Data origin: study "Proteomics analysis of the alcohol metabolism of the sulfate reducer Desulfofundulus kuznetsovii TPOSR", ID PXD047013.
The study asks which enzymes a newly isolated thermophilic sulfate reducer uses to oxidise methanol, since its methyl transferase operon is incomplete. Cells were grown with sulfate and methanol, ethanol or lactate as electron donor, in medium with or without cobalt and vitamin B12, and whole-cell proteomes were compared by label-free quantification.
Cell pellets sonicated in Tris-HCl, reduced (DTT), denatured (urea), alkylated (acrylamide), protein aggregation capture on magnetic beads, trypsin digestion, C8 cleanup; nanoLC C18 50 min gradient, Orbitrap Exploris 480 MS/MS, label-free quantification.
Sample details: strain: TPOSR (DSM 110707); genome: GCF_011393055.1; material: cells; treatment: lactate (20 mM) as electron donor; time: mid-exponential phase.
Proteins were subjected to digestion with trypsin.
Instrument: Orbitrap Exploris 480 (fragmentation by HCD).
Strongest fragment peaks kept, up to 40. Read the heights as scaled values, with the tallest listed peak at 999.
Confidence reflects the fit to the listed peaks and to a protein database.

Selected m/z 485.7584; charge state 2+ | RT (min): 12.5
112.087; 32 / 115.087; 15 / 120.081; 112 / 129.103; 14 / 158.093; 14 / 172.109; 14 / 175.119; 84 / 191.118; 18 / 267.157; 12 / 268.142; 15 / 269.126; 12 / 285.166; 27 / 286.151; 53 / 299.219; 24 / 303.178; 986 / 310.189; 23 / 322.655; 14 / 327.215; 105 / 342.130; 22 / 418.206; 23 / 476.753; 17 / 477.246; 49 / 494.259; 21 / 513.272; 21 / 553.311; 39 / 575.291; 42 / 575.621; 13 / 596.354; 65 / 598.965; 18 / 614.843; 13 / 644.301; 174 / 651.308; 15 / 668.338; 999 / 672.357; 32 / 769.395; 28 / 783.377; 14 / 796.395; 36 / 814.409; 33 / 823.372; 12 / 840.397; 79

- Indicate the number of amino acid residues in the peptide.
  8 residues in total.

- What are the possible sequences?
  #1 IGRPEDQR (0.95)

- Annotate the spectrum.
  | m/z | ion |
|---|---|
| 112.087 | imm. R-NH3 |
| 158.093 | y1-NH3 |
| 175.119 | y1 |
| 285.166 | y2-H2O |
| 286.151 | y2-NH3 |
| 299.219 | a3 |
| 303.178 | y2 |
| 310.189 | b3-NH3 |
| 322.655 | y5²⁺ |
| 327.215 | b3 |
| 342.130 | int(PED) |
| 418.206 | y3 |
| 476.753 | parent-H2O²⁺ |
| 477.246 | parent-NH3²⁺ |
| 553.311 | b5 |
| 644.301 | y5 |
| 651.308 | b6-NH3 |
| 668.338 | b6 |
| 783.377 | y6-NH3 |
| 796.395 | b7 |
| 840.397 | y7-NH3 |

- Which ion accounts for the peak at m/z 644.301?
  The annotation at m/z 644.301 is y5, which stands for the last 5 residues (PEDQR), charge 1+.

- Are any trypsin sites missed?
  The peptide contains none.

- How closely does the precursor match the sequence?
  With a calculated m/z of 485.7569, the error comes to +3.1 ppm.